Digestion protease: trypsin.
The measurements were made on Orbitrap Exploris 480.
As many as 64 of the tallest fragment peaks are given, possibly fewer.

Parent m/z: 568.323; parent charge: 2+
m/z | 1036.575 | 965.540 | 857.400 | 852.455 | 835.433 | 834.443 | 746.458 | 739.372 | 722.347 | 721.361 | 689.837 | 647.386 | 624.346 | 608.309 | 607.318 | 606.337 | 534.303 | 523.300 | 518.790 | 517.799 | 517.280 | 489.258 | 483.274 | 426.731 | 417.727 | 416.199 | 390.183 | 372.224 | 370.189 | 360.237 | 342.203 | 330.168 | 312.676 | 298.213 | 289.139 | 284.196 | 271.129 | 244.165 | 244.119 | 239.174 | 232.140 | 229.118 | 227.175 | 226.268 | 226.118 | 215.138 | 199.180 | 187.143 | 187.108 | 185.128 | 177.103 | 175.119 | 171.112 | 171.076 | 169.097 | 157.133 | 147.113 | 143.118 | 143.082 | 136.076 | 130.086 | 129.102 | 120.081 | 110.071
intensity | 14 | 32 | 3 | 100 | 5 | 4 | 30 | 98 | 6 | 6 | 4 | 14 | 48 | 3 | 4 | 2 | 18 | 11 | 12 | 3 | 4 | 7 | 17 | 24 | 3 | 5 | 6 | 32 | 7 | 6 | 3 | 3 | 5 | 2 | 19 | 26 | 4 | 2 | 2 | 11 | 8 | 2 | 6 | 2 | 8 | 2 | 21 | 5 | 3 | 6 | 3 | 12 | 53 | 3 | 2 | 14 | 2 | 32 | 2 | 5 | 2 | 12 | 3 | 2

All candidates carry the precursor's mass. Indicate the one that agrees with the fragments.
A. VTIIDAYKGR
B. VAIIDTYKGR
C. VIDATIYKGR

Candidate B.

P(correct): 0.90
Peaks accounted for:
* 175.119 = y(1)
* 232.140 = y(2)
* 360.237 = y(3)
* 523.300 = y(4)
* 624.346 = y(5)
* 312.676 = y(5)^2
* 739.372 = y(6)
* 370.189 = y(6)^2
* 852.455 = y(7)
* 426.731 = y(7)^2
* 965.540 = y(8)
* 483.274 = y(8)^2
* 1036.575 = y(9)
* 518.790 = y(9)^2
* 171.112 = b(2)
* 284.196 = b(3)
* 606.337 = y(5)-H2O
* 607.318 = y(5)-NH3
* 721.361 = y(6)-H2O
* 722.347 = y(6)-NH3
* 834.443 = y(7)-H2O
* 835.433 = y(7)-NH3
* 417.727 = y(7)-H2O^2
* 143.118 = a(2)
* 157.133 = internal-AI-CO
* 185.128 = internal-AI
* 199.180 = internal-II-CO
* 227.175 = internal-II
* 229.118 = internal-ID
* 298.213 = internal-AII
* 330.168 = internal-IDT
* 342.203 = internal-IID
* 136.076 = Y immonium